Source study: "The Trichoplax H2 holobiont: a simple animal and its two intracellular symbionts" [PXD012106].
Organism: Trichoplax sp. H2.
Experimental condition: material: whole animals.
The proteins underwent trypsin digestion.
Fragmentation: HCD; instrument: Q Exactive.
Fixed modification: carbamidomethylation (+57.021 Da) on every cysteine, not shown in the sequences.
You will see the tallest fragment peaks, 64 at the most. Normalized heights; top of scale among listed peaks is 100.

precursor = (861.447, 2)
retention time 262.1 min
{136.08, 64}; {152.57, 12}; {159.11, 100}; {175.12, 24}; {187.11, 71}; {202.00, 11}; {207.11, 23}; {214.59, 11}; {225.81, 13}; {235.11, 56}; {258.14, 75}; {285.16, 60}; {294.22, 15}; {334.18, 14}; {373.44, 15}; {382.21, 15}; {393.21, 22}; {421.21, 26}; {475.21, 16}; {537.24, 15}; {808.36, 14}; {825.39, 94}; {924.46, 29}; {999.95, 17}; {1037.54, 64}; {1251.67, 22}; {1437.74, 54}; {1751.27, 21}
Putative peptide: NAVGETIIVPNFYER, 0.90
Elemental formula: C78H120N20O24 | Cleavages seen: 6 of 14 | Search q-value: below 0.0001 | Protein match: Cytokinin riboside 5'-monophosphate phosphoribohydrolase (TRIADDRAFT_61856, B3SC66) | Residues: 74-88 | Precursor neutral mass: 1720.879 Da
Assigned peaks:
{136.08, 64} "imm. Y"; {152.57, 12} "?"; {159.11, 100} "?"; {175.12, 24} "y1"; {187.11, 71} "?"; {202.00, 11} "?"; {207.11, 23} "?"; {214.59, 11} "?"; {225.81, 13} "?"; {235.11, 56} "?"; {258.14, 75} "?"; {285.16, 60} "b3"; {294.22, 15} "?"; {334.18, 14} "?"; {373.44, 15} "?"; {382.21, 15} "?"; {393.21, 22} "?"; {421.21, 26} "?"; {475.21, 16} "?"; {537.24, 15} "?"; {808.36, 14} "y6-NH3"; {825.39, 94} "y6"; {924.46, 29} "y7"; {999.95, 17} "?"; {1037.54, 64} "y8"; {1251.67, 22} "y10"; {1437.74, 54} "y12"; {1751.27, 21} "?"